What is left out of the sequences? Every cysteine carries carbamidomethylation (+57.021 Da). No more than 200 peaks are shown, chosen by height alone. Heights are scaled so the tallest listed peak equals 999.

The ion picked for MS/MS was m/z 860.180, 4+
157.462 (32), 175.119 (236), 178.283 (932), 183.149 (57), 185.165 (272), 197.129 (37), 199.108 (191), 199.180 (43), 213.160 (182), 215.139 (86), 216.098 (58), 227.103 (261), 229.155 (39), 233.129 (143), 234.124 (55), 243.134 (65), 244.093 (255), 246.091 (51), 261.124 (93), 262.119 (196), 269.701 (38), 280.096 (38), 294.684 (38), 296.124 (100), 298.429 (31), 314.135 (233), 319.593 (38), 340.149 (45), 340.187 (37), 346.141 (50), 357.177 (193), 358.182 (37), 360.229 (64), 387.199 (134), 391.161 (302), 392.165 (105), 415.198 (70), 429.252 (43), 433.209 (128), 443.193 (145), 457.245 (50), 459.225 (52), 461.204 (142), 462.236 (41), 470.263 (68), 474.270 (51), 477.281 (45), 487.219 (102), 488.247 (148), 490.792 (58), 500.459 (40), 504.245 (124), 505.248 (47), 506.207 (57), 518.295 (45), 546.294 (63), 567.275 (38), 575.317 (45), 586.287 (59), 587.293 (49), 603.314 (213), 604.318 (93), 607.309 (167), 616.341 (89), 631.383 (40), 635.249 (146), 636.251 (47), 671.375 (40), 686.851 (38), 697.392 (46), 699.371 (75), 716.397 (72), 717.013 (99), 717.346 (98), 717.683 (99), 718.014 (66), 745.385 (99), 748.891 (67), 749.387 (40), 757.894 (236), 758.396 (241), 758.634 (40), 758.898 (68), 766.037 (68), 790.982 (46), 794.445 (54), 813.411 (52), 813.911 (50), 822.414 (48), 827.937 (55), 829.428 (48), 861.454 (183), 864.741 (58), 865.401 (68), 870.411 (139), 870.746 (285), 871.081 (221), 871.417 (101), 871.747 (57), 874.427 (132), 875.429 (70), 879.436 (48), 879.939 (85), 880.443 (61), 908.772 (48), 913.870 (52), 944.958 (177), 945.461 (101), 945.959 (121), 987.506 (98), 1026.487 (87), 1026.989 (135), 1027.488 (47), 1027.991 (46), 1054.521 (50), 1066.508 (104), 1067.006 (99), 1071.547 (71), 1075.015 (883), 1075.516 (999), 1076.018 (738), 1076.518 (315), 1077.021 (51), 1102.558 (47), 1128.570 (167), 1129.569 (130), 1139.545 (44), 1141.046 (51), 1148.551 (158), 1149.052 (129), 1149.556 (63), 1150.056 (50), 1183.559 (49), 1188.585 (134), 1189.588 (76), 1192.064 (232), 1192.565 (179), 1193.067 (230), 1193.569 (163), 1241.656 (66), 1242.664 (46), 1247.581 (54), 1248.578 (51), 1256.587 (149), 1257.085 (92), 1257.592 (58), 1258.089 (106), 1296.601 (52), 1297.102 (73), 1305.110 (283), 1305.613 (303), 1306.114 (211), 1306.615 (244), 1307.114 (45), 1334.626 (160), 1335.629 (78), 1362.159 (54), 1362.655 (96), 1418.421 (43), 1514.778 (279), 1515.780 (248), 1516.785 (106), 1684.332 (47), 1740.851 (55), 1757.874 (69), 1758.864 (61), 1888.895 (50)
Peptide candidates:
  LVFNEILPESFPYMNEPTKSNIEEKTPDR, secure
Modified residues: none
Formula: C154H237N37O50S
Monoisotopic mass: 3436.6861 Da
Matched intensity: 77%
Bond coverage: 23 of 28
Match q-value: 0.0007
Ion assignments: 175.12 y1, 185.17 a2, 199.11 internal PT, 213.16 b2, 215.14 internal EI-CO, 216.10 internal NE-CO, 227.10 internal PE, 233.13 internal PY-CO, 234.12 internal FN-CO, 243.13 internal EI, 244.09 internal NE, 246.09 internal MN, 261.12 internal PY, 262.12 internal FN, 296.12 internal PES-H2O, 314.14 internal PES, 340.19 internal LPE, 357.18 internal NEI, 358.18 internal NEI iso1, 360.23 b3, 387.20 y3, 391.16 internal FNE, 392.17 internal PYM, 457.25 b4-NH3, 461.20 internal PESF, 470.26 internal NEIL, 474.27 b4, 488.25 y4, 504.25 internal FNEI, 505.25 internal FNEI iso1, 506.21 internal PYMN, 575.32 a5, 586.29 b5-NH3, 603.31 b5, 604.32 b5 iso1, 616.34 y5, 635.25 internal PYMNE, 636.25 internal PYMNE iso1, 699.37 b6-NH3, 716.40 b6, 717.01 y18+++, 717.35 y18+++ iso1, 717.68 y18+++ iso2, 718.01 y18+++ iso3, 745.39 y6, 748.89 y13-H2O++, 749.39 y13-H2O++ iso1, 757.89 y13++, 758.40 y13++ iso1, 758.90 y13++ iso2, 766.04 y19+++, 813.41 y14-H2O++, 813.91 y14-H2O++ iso1, 822.41 y14++, 870.41 y22+++, 870.75 y22+++ iso1, 871.08 y22+++ iso2, 871.42 y22+++ iso3, 874.43 y7, 875.43 y7 iso1, 879.44 y15++, 879.94 y15++ iso1, 880.44 y15++ iso2, 944.96 y16++, 945.46 y16++ iso1, 945.96 y16++ iso2, 987.51 y8, 1026.49 y17++, 1026.99 y17++ iso1, 1027.49 y17++ iso2, 1027.99 y17++ iso3, 1066.51 y18-NH3++, 1067.01 y18-NH3++ iso1, 1075.02 y18++, 1075.52 y18++ iso1, 1076.02 y18++ iso2, 1076.52 y18++ iso3, 1139.55 y19-H2O++, 1148.55 y19++, 1149.05 y19++ iso1, 1149.56 y19++ iso2, 1150.06 y19++ iso3, 1183.56 y20-NH3++, 1188.59 y10, 1189.59 y10 iso1, 1192.06 y20++, 1192.57 y20++ iso1, 1193.07 y20++ iso2, 1193.57 y20++ iso3, 1247.58 y21-H2O++, 1256.59 y21++, 1257.09 y21++ iso1, 1257.59 y21++ iso2, 1258.09 y21++ iso3, 1296.60 y22-NH3++, 1297.10 y22-NH3++ iso1, 1305.11 y22++, 1305.61 y22++ iso1, 1306.11 y22++ iso2, 1306.62 y22++ iso3, 1514.78 y13, 1515.78 y13 iso1, 1516.79 y13 iso2, 1740.85 y15-NH3, 1757.87 y15, 1758.86 y15 iso1, 1888.90 y16

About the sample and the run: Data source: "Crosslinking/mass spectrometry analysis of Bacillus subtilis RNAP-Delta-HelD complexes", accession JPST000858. Crosslinking mass spectrometry was used to probe how binding of the delta subunit and HelD reshapes Bacillus subtilis RNA polymerase. RNAP purified from a helD/rpoE deletion strain was assembled alone, with delta, with HelD, or with both. Each complex was crosslinked with sulfo-SDA and analysed unfractionated and as size-exclusion fractions enriched for crosslinked peptides. Sulfo-SDA photo-crosslinking, SDS-PAGE band excision, in-gel digestion, StageTip desalting; 10% injected directly, 90% SEC-fractionated (Superdex Peptide); C18 nanoLC, Orbitrap Fusion Lumos DDA, HCD, charge 3-7+. Sample conditions: organism: Bacillus subtilis; material: purified RNA polymerase complex; genotype: RNAP from helD and rpoE (delta) deletion strain; treatment: delta added; extract: unfractionated digest (10%). The digesting enzyme was trypsin. Source instrument: Orbitrap Fusion Lumos.